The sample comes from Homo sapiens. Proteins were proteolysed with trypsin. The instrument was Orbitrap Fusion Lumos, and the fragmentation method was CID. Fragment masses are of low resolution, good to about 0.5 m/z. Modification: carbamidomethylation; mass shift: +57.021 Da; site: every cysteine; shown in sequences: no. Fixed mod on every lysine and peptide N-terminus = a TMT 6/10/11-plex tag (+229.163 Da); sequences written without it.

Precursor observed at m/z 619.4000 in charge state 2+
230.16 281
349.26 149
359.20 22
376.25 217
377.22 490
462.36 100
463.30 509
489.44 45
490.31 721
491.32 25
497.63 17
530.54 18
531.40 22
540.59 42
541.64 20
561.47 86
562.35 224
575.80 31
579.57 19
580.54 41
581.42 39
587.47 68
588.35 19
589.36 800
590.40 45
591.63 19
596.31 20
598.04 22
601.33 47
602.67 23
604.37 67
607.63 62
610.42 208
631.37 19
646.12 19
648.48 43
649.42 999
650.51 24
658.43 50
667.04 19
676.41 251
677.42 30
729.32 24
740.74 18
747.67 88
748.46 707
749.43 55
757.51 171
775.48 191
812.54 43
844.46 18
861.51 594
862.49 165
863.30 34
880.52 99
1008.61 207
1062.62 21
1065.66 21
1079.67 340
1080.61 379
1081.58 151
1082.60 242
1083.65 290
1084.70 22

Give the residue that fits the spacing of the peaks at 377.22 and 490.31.
The spacing comes out at 113.09. That corresponds to leucine or isoleucine (L/I), residue mass 113.08.

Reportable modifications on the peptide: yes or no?
No, there is none to report.

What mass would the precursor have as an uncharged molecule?
1236.785 Da [(m/z − 1.00728) × 2].

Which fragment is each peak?
  376.25 y1
  463.30 y2
  562.35 y3
  649.42 y4
  748.46 y5
  861.51 y6
  377.22 b1
  490.31 b2
  589.36 b3
  676.41 b4
  775.48 b5
  359.20 y1-NH3
  631.37 y4-H2O
  658.43 b4-H2O
  757.51 b5-H2O
  349.26 a1
  462.36 a2
  561.47 a3
  648.48 a4
  610.42 prec-H2O²⁺
  491.32 b2 iso1
  590.40 b3 iso1
  650.51 y4 iso1
  677.42 b4 iso1
  749.43 y5 iso1

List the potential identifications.
FLVSVSK (0.99)

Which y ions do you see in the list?
y1, y2, y3, y4, y5 and y6.

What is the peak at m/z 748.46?
Identity of m/z 748.46: y5 - the last 5 residues (VSVSK), charge 1+.

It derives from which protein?
Ubiquitin carboxyl-terminal hydrolase 19 (USP19, O94966), residues 699 to 705.

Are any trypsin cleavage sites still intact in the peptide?
Zero missed sites.